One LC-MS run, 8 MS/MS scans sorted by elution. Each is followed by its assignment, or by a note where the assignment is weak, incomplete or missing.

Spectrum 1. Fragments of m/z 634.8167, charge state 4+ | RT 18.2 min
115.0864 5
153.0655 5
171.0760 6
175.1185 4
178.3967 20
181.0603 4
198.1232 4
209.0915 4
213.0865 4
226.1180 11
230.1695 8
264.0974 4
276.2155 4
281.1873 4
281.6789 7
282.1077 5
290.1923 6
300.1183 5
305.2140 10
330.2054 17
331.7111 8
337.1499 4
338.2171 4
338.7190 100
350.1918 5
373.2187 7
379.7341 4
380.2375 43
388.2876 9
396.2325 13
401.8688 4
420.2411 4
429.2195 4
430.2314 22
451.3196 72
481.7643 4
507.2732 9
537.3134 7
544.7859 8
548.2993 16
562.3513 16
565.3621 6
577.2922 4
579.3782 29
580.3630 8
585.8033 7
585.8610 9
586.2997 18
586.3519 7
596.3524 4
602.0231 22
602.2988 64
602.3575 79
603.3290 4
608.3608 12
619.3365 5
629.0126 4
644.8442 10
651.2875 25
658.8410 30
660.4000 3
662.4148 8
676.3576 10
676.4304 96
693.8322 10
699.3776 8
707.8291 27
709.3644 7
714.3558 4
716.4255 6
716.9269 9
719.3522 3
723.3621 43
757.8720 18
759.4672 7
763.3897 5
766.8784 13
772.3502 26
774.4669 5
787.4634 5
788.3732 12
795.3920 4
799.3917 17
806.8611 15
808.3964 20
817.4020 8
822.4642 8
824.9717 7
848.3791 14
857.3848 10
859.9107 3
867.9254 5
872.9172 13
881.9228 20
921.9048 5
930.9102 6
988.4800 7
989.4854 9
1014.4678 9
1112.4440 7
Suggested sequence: (tmtpro)-SRPTSEGS(ph)DIESTEPQK(tmtpro)
Estimated probability: 0.80
Not ruled out: (tmtpro)-SRPTS(ph)EGSDIESTEPQK(tmtpro), 0.10; (tmtpro)-S(ph)RPTSEGSDIESTEPQK(tmtpro), 0.05
The site of the modification is ambiguous.
Explained peaks, taking the likeliest candidate: 338.7190 [y3++]; 676.4304 [y3]; 451.3196 [y1]; 602.2988 [b9-H3PO4++]; 723.3621 [b11-H3PO4++]; 658.8410 [b10-H3PO4++]; 579.3782 [y2]; 707.8291 [b10++]; 772.3502 [b11++]; 651.2875 [b9++]; 881.9228 [b14-H3PO4++]; 330.2054 [y3-NH3++]; 562.3513 [y2-NH3]; 806.8611 [b12-H2O++]; 766.8784 [b12-H3PO4++]; 226.1180 [int. PQ]; 305.2140 [tag ion]; 857.3848 [b13-H2O++]; 544.7859 [b8-H3PO4++]; 817.4020 [b13-H3PO4++]; 281.6789 [y2-NH3++]; 290.1923 [y2++]; 930.9102 [b14++]; 787.4634 [y4-H2O]; 921.9048 [b14-H2O++]; 481.7643 [b6++]; 198.1232 [int. PQ-CO]

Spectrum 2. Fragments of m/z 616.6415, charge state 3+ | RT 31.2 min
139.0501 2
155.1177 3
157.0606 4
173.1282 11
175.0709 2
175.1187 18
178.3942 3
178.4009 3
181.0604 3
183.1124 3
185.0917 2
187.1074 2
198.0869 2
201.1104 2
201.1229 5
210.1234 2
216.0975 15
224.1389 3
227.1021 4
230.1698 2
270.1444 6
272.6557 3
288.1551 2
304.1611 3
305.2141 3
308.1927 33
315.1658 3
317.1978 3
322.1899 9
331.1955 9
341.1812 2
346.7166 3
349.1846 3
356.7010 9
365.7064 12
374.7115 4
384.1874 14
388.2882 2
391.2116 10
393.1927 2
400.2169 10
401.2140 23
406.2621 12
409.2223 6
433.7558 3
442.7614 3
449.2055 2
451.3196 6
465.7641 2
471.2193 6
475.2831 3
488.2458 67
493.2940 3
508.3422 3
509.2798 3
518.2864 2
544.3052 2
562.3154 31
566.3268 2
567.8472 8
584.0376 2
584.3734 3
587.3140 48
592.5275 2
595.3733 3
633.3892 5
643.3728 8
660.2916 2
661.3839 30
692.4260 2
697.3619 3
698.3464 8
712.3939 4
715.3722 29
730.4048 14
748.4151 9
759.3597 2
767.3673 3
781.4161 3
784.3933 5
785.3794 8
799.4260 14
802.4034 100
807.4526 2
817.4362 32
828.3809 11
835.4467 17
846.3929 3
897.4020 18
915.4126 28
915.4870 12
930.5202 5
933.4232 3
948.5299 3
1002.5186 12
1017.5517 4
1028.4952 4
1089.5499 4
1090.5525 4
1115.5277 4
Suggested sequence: (tmtpro)-TSS(ph)VSSISQVSPER
Estimated probability: 0.85
Not ruled out: (tmtpro)-TS(ph)SVSSISQVSPER, 0.10
The site of the modification is ambiguous.
Explained peaks, taking the likeliest candidate: 802.4034 [y7]; 488.2458 [y4]; 587.3140 [y5]; 562.3154 [b3-H3PO4]; 661.3839 [b4-H3PO4]; 715.3722 [y6]; 915.4126 [b6-H2O]; 401.2140 [y3]; 175.1187 [y1]; 835.4467 [b6-H3PO4]; 216.0975 [int. SQ]; 384.1874 [y3-NH3]; 1002.5186 [y9]; 915.4870 [y8]; 406.2621 [b1]; 173.1282 [int. SI-CO]; 828.3809 [b5-H2O]; 748.4151 [b5-H3PO4]; 785.3794 [y7-NH3]; 698.3464 [y6-NH3]; 471.2193 [y4-NH3]; 270.1444 [int. SSI-H2O]; 201.1229 [int. SI]; 784.3933 [y7-H2O]; 1090.5525 [y10 isotope]; 1089.5499 [y10]; 157.0606 [int. SS-H2O]; 1115.5277 [b8-H2O]; 227.1021 [int. PE]; 1028.4952 [b7-H2O]; 493.2940 [b2]; 315.1658 [int. SQV]; 846.3929 [b5]; 349.1846 [y6-H2O++]; 948.5299 [b7-H3PO4]; 304.1611 [y2]; 933.4232 [b6]; 697.3619 [y6-H2O]; 183.1124 [int. SI-H2O]; 305.2141 [tag ion]; 475.2831 [b2-H2O]; 185.0917 [int. SP]; 288.1551 [int. SSI]; 175.0709 [int. SS]; 759.3597 [b4]; 201.1104 [y3++]; 660.2916 [b3]; 187.1074 [int. VS]; 393.1927 [y7-NH3++]; 198.0869 [int. SQ-H2O]

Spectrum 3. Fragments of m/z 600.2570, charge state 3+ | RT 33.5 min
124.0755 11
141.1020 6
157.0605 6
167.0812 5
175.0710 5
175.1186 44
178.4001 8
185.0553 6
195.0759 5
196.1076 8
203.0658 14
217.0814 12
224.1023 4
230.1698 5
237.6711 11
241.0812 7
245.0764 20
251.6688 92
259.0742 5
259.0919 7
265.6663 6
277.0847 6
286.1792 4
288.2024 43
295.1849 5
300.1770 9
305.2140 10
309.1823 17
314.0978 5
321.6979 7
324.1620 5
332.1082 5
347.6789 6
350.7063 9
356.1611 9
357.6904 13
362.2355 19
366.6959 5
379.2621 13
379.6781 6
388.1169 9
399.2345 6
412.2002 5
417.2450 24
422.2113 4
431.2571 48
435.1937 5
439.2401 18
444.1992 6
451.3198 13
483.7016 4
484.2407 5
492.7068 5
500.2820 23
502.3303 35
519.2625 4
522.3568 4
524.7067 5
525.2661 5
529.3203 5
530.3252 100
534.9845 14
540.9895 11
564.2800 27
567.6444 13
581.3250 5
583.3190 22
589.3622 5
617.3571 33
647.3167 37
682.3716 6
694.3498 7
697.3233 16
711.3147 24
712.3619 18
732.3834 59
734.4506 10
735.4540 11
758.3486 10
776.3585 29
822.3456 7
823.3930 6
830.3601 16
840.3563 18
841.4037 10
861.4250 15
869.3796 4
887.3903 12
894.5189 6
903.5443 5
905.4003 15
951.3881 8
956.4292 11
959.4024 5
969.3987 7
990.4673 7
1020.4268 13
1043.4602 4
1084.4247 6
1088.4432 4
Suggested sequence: (tmtpro)-GS(ph)VSDEEM(ox)M(ox)ELR
Estimated probability: 0.99
Explained peaks: 530.3252 [b3-H3PO4]; 732.3834 [b5-H3PO4]; 431.2571 [b2-H3PO4]; 175.1186 [y1]; 288.2024 [y2]; 647.3167 [y5-CH4SO]; 617.3571 [b4-H3PO4]; 776.3585 [y6-CH4SO]; 564.2800 [y4]; 711.3147 [y5]; 417.2450 [y3]; 500.2820 [y4-CH4SO]; 245.0764 [int. DE]; 362.2355 [b1]; 840.3563 [y6]; 830.3601 [b5]; 697.3233 [b4-H2O]; 905.4003 [y7-CH4SO]; 861.4250 [b6-H3PO4]; 203.0658 [int. SD]; 1020.4268 [y8-CH4SO]; 217.0814 [int. DE-CO]; 305.2140 [tag ion]; 356.1611 [y5++]; 951.3881 [y7-H2O]; 259.0919 [int. EE]; 969.3987 [y7]; 241.0812 [int. EE-H2O]; 990.4673 [b7-H3PO4]; 822.3456 [y6-H2O]; 1084.4247 [y8]; 185.0553 [int. SD-H2O]; 277.0847 [int. EM(ox)]; 399.2345 [y3-H2O]; 324.1620 [y5-CH4SO++]; 959.4024 [b6]; 332.1082 [int. SDE]; 259.0742 [int. EM(ox)-H2O]; 175.0710 [int. SD-CO]; 314.0978 [int. SDE-H2O]; 1088.4432 [b7]

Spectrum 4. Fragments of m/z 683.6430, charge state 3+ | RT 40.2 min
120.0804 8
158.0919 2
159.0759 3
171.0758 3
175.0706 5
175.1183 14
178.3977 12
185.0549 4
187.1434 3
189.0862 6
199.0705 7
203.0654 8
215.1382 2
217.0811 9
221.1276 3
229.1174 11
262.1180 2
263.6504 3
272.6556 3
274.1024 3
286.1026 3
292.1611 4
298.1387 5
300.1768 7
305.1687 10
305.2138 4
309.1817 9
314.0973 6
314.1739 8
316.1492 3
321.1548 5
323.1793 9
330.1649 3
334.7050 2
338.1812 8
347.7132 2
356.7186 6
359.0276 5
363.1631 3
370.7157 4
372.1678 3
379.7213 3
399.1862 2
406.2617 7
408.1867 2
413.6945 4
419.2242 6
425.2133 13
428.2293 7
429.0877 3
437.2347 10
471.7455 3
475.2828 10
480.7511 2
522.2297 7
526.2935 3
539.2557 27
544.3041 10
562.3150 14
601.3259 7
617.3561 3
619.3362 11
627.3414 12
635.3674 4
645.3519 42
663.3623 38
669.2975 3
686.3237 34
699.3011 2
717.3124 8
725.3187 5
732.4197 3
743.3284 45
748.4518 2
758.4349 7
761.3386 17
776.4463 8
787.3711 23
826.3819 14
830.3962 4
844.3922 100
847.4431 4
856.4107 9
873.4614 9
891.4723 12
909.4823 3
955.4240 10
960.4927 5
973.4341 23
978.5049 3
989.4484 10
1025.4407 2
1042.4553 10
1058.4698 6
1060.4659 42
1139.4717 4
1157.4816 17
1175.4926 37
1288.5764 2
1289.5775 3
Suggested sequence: (tmtpro)-TS(ph)STLDSEGTFNSYR
Estimated probability: 0.90
Not ruled out: (tmtpro)-TSS(ph)TLDSEGTFNSYR, 0.05
The site of the modification is ambiguous.
Explained peaks, taking the likeliest candidate: 844.3922 [y7]; 743.3284 [b4-H2O]; 1060.4659 [y9]; 663.3623 [b4-H3PO4]; 1175.4926 [y10]; 686.3237 [y5]; 539.2557 [y4]; 787.3711 [y6]; 973.4341 [y8]; 761.3386 [b4]; 1157.4816 [y10-H2O]; 562.3150 [b3-H3PO4]; 175.1183 [y1]; 826.3819 [y7-H2O]; 425.2133 [y3]; 891.4723 [b6-H3PO4]; 229.1174 [int. LD]; 1042.4553 [y9-H2O]; 475.2828 [b2-H3PO4]; 955.4240 [y8-H2O]; 989.4484 [b6]; 217.0811 [int. SE]; 856.4107 [b5-H2O]; 776.4463 [b5-H3PO4]; 203.0654 [int. DS]; 120.0804 [Imm-F]; 338.1812 [y2]; 522.2297 [y4-NH3]; 199.0705 [int. SE-H2O]; 406.2617 [b1]; 189.0862 [int. ST]; 1058.4698 [b7-H2O]; 298.1387 [int. LDS-H2O]; 321.1548 [y2-NH3]; 175.0706 [int. DS-CO]; 185.0549 [int. DS-H2O]; 305.2138 [tag ion]; 413.6945 [y7-H2O++]; 274.1024 [int. SEG]; 171.0758 [int. ST-H2O]; 978.5049 [b7-H3PO4]; 187.1434 [int. TL-CO]; 363.1631 [int. TFN]; 330.1649 [int. TLD]; 669.2975 [y5-NH3]; 316.1492 [int. LDS]; 159.0759 [int. GT]; 1289.5775 [y11 isotope]; 262.1180 [int. FN]; 158.0919 [y1-NH3]; 408.1867 [y3-NH3]; 1288.5764 [y11]; 215.1382 [int. TL]

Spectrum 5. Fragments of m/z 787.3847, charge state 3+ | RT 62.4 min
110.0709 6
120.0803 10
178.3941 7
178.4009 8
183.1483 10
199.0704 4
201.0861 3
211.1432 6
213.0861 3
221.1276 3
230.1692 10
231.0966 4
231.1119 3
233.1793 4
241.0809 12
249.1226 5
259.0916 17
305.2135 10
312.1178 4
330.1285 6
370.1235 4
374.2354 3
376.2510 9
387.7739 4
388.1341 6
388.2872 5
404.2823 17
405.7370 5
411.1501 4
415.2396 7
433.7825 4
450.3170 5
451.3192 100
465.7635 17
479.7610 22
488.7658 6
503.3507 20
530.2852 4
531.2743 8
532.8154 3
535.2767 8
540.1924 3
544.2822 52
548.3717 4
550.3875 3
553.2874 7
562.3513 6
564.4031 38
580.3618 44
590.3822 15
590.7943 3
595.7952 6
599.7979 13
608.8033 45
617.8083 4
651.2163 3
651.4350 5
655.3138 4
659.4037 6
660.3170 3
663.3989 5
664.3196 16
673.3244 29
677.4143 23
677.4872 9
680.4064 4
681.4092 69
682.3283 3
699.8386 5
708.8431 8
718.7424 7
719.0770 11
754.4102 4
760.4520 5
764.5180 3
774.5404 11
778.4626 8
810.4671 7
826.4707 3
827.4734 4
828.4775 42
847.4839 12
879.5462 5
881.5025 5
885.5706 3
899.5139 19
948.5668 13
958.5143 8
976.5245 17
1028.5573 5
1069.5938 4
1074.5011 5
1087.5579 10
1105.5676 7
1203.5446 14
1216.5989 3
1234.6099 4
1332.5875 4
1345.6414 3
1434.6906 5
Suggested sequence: (tmtpro)-VVSSTS(ph)EEEEAFTEK(tmtpro)
Estimated probability: 0.95
Explained peaks: 451.3192 [y1]; 681.4092 [y3]; 580.3618 [y2]; 828.4775 [y4]; 677.4143 [b4]; 503.3507 [b2]; 899.5139 [y5]; 259.0916 [int. EE]; 976.5245 [b7-H3PO4]; 404.2823 [b1]; 590.3822 [b3]; 1203.5446 [b8]; 241.0809 [int. EE-H2O]; 847.4839 [b6-H3PO4]; 305.2135 [tag ion]; 120.0803 [Imm-F]; 778.4626 [b5]; 1105.5676 [b8-H3PO4]; 810.4671 [y4-H2O]; 330.1285 [int. EEA]; 659.4037 [b4-H2O]; 562.3513 [y2-H2O]; 388.1341 [int. EEE]; 1028.5573 [y6]; 881.5025 [y5-H2O]; 405.7370 [y4-H2O++]; 760.4520 [b5-H2O]; 663.3989 [y3-H2O]; 249.1226 [int. FT]; 1074.5011 [b7]; 1434.6906 [b11-H3PO4]; 699.8386 [y9-NH3++]; 1332.5875 [b9]; 231.0966 [int. TE]; 370.1235 [int. EEE-H2O]; 1234.6099 [b9-H3PO4]; 312.1178 [int. EEA-H2O]; 201.0861 [int. EA]; 213.0861 [int. TE-H2O]; 231.1119 [int. FT-H2O]; 221.1276 [int. FT-CO]

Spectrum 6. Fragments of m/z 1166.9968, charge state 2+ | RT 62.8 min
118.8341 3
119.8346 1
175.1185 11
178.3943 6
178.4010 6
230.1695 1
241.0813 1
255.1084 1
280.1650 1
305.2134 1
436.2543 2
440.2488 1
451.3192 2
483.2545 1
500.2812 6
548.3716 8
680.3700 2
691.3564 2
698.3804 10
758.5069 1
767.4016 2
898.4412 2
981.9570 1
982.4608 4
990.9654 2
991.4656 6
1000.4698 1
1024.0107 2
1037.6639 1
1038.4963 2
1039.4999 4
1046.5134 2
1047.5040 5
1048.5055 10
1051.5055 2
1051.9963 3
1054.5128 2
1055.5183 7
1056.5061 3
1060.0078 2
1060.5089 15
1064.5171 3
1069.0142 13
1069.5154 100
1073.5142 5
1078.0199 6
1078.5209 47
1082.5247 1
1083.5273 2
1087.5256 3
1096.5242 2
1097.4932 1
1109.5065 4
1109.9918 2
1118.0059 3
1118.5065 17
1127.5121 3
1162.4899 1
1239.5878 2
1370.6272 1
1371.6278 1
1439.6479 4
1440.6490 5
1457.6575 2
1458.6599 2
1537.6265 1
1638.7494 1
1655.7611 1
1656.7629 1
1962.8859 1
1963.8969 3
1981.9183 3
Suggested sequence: (tmtpro)-MSC(cam)FSRPS(ph)MS(ph)PTPLDR
Estimated probability: 0.55
Not ruled out: (tmtpro)-MS(ph)C(cam)FSRPSMS(ph)PTPLDR, 0.15; (tmtpro)-MSC(cam)FS(ph)RPSMS(ph)PTPLDR, 0.10
The site of the modification is ambiguous.
Explained peaks, taking the likeliest candidate: 175.1185 [y1]; 698.3804 [y6]; 500.2812 [y4]; 1073.5142 [b6]; 1118.0059 [precursor-H3PO4++]; 1239.5878 [b8-H3PO4]; 680.3700 [y6-H2O]; 898.4412 [y8-H3PO4]; 436.2543 [b1]; 767.4016 [y7-H3PO4]; 1371.6278 [b9-H3PO4 isotope]; 1537.6265 [b10-H3PO4]; 483.2545 [y4-NH3]; 1162.4899 [y10-H3PO4]; 305.2134 [tag ion]; 1370.6272 [b9-H3PO4]

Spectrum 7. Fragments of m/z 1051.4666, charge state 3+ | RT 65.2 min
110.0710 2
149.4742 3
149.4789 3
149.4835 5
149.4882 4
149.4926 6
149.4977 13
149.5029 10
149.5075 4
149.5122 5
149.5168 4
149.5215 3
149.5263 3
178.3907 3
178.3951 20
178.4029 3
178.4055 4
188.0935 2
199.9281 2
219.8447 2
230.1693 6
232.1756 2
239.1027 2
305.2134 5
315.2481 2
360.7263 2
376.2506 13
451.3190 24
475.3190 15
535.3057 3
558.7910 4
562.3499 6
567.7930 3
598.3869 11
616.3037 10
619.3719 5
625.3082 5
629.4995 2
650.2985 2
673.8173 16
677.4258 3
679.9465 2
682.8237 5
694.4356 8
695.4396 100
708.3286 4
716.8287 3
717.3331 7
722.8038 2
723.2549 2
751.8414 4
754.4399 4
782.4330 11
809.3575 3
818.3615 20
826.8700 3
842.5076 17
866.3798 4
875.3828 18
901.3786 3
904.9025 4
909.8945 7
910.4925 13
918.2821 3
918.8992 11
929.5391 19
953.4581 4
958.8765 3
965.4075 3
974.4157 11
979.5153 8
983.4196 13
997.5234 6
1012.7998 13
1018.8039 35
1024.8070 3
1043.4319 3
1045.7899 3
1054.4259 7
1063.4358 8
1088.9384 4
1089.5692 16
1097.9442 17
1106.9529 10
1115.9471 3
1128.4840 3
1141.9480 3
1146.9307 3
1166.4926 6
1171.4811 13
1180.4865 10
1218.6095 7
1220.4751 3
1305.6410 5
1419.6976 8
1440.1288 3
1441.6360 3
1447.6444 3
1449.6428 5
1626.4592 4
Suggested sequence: (tmtpro)-AVSGYQSHDDS(ph)SDNSEC(cam)SFPFK(tmtpro)
Estimated probability: 0.65
Not ruled out: (tmtpro)-AVSGYQS(ph)HDDSSDNSEC(cam)SFPFK(tmtpro), 0.30
The site of the modification is ambiguous.
Explained peaks, taking the likeliest candidate: 695.4396 [y3]; 1018.8039 [precursor-H3PO4+++]; 451.3190 [y1]; 818.3615 [b13-H3PO4++]; 929.5391 [y5]; 875.3828 [b14-H3PO4++]; 842.5076 [y4]; 1089.5692 [y6]; 673.8173 [b10-H2O++]; 475.3190 [b2]; 983.4196 [b16-H3PO4++]; 376.2506 [b1]; 910.4925 [b6]; 782.4330 [b5]; 598.3869 [y2]; 918.8992 [b15-H3PO4++]; 1106.9529 [b18-H3PO4++]; 1180.4865 [b19-H3PO4++]; 616.3037 [b9-H2O++]; 1063.4358 [b17-H3PO4++]; 979.5153 [b7-H2O]; 1419.6976 [y9]; 1218.6095 [y7]; 717.3331 [b11-H3PO4++]; 997.5234 [b7]; 562.3499 [b3]; 682.8237 [b10++]; 619.3719 [b4]; 1305.6410 [y8]; 305.2134 [tag ion]; 625.3082 [b9++]; 754.4399 [a5]; 558.7910 [b8-H2O++]; 1146.9307 [b18-H2O++]; 958.8765 [b15-H2O++]; 1220.4751 [b19-H2O++]; 677.4258 [y3-H2O]; 567.7930 [b8++]; 1045.7899 [precursor-NH3+++]; 110.0710 [Imm-H]

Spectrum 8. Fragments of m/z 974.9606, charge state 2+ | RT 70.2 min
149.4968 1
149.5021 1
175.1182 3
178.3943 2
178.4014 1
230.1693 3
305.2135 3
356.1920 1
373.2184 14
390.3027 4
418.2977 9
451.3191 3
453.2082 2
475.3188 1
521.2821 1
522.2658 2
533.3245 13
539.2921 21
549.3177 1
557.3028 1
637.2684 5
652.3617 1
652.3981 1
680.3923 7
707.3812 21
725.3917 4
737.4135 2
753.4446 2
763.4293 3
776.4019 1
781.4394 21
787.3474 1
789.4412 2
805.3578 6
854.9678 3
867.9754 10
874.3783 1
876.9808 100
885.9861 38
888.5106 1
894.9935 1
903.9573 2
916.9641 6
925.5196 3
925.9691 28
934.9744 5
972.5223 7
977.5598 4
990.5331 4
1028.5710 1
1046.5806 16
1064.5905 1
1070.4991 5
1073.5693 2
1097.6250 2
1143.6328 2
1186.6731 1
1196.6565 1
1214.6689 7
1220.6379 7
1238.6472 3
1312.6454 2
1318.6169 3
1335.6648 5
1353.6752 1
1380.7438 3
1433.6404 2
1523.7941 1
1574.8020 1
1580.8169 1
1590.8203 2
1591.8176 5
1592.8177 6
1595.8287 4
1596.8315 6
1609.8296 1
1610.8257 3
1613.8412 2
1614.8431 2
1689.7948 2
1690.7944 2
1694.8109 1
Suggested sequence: (tmtpro)-IDFTPVS(ph)PAPS(ph)PTR
Estimated probability: 0.99
Explained peaks: 925.9691 [precursor-H3PO4++]; 781.4394 [b4]; 539.2921 [y5-H3PO4]; 707.3812 [y7-H3PO4]; 1046.5806 [b7-H3PO4]; 373.2184 [y3]; 533.3245 [b2]; 418.2977 [b1]; 680.3923 [b3]; 1214.6689 [b9-H3PO4]; 805.3578 [y7]; 637.2684 [y5]; 1070.4991 [y10-H3PO4]; 977.5598 [b6]; 390.3027 [a1]; 1318.6169 [y12-H3PO4]; 175.1182 [y1]; 763.4293 [b4-H2O]; 305.2135 [tag ion]; 1143.6328 [b8-H3PO4]; 1312.6454 [b9]; 1433.6404 [y13-H3PO4]; 753.4446 [a4]; 874.3783 [y8-H3PO4]; 652.3981 [a3]; 787.3474 [y7-H2O]; 356.1920 [y3-NH3]

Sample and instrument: The origin of the sample is Homo sapiens. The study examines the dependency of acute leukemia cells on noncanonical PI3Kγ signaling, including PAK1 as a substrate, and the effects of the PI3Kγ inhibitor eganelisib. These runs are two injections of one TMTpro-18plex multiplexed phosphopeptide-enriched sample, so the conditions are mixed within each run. Sample details: extract: phosphopeptide enrichment (Fe-NTA). Digest: trypsin. Mass spectrometer Orbitrap Fusion Lumos, fragmentation HCD.